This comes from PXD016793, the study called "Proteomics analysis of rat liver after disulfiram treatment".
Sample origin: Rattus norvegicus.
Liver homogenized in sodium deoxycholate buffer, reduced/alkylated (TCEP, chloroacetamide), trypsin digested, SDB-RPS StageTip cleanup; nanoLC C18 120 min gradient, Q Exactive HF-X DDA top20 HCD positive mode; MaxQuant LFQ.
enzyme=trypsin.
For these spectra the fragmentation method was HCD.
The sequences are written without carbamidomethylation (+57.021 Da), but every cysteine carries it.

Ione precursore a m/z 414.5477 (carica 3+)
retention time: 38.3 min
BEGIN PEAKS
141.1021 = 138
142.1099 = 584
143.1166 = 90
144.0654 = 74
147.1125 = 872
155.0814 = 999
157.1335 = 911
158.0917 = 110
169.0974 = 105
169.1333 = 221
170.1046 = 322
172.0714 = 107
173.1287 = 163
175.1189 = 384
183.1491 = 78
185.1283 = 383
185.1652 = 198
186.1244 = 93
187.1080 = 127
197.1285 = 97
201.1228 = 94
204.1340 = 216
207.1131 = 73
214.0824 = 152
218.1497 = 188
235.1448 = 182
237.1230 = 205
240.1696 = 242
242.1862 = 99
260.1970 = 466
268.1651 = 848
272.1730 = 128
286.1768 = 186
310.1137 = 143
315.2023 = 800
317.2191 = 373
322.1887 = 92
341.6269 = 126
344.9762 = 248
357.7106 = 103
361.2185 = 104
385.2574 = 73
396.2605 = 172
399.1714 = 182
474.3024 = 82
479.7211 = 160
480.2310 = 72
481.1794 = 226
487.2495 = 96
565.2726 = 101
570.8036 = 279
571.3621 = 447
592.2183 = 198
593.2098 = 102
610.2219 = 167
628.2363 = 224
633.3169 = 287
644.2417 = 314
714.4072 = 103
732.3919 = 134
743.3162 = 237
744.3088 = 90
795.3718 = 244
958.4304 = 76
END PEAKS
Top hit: ALVYGNHGDPAK
Certainty: secure
Also possible: n/a
Elemental formula: C55H84N16O17
Mass error: +1.0 ppm
Matched intensity: 26%
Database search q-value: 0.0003
Protein match: Enoyl-[acyl-carrier-protein] reductase, mitochondrial (Mecr, Q9Z311)
Protein's organism: Rattus norvegicus
Stretches of unproven order: A1-L2, G5-H7, G8-D9
Peak identities: 147.1125 (y1+), 218.1497 (y2+), 315.2023 (y3+), 487.2495 (y5+), 795.3718 (y8+), 958.4304 (y9+), 479.7211 (y9++), 185.1283 (b2+), 201.1228 (y2-NH3+), 157.1335 (a2+), 310.1137 (internal HGD)